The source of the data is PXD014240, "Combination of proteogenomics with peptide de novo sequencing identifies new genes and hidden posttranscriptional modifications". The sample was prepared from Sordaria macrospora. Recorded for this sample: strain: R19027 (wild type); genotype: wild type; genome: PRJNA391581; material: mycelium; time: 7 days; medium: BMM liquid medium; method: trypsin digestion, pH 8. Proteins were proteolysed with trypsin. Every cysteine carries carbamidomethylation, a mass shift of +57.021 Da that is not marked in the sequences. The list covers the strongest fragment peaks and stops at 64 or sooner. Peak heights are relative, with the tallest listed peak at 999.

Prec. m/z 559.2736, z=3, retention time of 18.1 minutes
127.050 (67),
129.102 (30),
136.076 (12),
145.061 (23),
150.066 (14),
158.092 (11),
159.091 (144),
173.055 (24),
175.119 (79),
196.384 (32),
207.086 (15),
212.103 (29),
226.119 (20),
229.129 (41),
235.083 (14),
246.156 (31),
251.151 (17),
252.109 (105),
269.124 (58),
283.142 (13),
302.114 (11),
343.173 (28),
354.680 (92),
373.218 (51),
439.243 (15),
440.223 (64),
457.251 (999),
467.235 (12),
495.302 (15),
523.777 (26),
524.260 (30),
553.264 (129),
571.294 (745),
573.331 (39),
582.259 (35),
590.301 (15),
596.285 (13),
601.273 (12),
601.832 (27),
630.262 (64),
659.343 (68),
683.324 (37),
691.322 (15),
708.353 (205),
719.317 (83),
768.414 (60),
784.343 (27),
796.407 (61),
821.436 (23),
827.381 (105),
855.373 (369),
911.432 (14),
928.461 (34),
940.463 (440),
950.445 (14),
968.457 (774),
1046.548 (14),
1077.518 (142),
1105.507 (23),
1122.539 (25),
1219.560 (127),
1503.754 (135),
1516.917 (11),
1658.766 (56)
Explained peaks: [(175.119, "y1 +R"), (246.156, "y2 +A"), (457.251, "y4 +PN"), (229.129, "y4++"), (571.294, "y5 +N"), (708.353, "y6 +H"), (354.680, "y6++"), (821.436, "y7 +L"), (1046.548, "y10 +PGA"), (523.777, "y10++"), (601.832, "y11++ +R"), (659.343, "y12++ +D"), (1503.754, "y13 +W"), (173.055, "b2 +GD"), (630.262, "b5 +WDR"), (784.343, "b7 +PG"), (855.373, "b8 +A"), (968.457, "b9 +L"), (1105.507, "b10 +H"), (553.264, "b10++"), (1219.560, "b11 +N"), (158.092, "y1-NH3"), (343.173, "y3-NH3"), (439.243, "y4-H2O"), (440.223, "y4-NH3"), (691.322, "y6-NH3"), (950.445, "b9-H2O"), (601.273, "b11-H2O++"), (145.061, "a2"), (827.381, "a8"), (940.463, "a9"), (1077.518, "a10"), (212.103, "internal NP"), (226.119, "internal PGA"), (251.151, "internal LH"), (252.109, "internal HN"), (283.142, "internal PNA"), (302.114, "internal DW"), (590.301, "internal PGALHN"), (159.091, "immonium W")]
Call: GDWDRPGALHNPNAR, probability 0.99
Mass error: +0.9 ppm
Matched intensity: 87%
Cleavages seen: 11 of 14
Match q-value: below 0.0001
From protein: non-specific serine/threonine protein kinase (SMACR_06180, A0A8S8ZRN2)
Residues: 307-321
Species: Sordaria macrospora
Precursor neutral mass: 1674.799 Da